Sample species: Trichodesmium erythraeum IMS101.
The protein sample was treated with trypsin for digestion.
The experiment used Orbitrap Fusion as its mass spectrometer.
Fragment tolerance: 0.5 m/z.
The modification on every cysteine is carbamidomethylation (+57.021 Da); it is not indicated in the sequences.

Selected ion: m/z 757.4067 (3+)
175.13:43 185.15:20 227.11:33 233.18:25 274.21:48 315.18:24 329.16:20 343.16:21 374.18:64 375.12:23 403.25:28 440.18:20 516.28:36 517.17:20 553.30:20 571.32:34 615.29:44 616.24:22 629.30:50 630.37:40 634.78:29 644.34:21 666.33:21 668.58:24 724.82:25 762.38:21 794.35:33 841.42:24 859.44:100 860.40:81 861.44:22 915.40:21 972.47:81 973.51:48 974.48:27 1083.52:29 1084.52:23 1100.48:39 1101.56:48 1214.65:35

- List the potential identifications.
  IGTAVELPEM[Oxidation]LQLTNQLEVR
Probability: 99%

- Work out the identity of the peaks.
  175.13 y1; 274.21 y2; 403.25 y3; 516.28 y4; 644.34 y5; 859.44 y7; 972.47 y8; 1100.48 y9; 794.35 y13^2; 915.40 y15^2; 343.16 b4; 571.32 b6; 1083.52 y9-17; 553.30 b6-18; 666.33 b7-18; 315.18 a4; 841.42 y7-18 or y14-18^2; 973.51 y8 M+1; 1084.52 y9-17 M+1